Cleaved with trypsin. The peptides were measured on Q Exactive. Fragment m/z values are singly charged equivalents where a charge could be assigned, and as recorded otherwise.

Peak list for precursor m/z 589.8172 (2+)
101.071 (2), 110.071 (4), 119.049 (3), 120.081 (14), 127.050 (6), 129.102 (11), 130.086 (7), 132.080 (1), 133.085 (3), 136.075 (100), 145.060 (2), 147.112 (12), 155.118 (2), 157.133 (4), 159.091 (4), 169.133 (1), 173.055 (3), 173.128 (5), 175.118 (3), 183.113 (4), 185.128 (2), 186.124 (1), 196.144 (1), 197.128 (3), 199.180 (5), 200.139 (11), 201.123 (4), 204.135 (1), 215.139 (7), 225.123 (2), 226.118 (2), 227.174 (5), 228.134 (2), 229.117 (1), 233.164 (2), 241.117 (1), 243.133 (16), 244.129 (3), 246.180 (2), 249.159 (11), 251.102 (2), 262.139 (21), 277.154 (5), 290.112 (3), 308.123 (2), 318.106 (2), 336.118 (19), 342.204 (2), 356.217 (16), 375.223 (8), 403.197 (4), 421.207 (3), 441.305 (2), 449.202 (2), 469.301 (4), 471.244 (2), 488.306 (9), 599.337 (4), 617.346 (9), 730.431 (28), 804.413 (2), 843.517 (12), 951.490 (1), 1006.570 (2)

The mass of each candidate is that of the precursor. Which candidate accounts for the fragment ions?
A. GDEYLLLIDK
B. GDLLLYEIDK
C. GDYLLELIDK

Answer: C (GDYLLELIDK).

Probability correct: 0.99
Peak labels:
mz,ion
129.102,y1-H2O+
130.086,y1-NH3+
136.075,Y immonium
145.060,a2+
147.112,y1+
173.055,b2+
199.180,internal LL-CO
201.123,internal ID-CO
215.139,internal LE-CO
225.123,internal LE-H2O
227.174,internal LL
229.117,internal ID
243.133,internal LE
244.129,y2-H2O+
249.159,internal YL-CO
262.139,y2+
277.154,internal YL
308.123,a3+
318.106,b3-H2O+
336.118,b3+
342.204,internal LID
356.217,internal LLE
375.223,y3+
421.207,a4+
449.202,b4+
469.301,internal LLEL
471.244,internal ELID
488.306,y4+
599.337,y5-H2O+
617.346,y5+
730.431,y6+
804.413,b7+
843.517,y7+
1006.570,y8+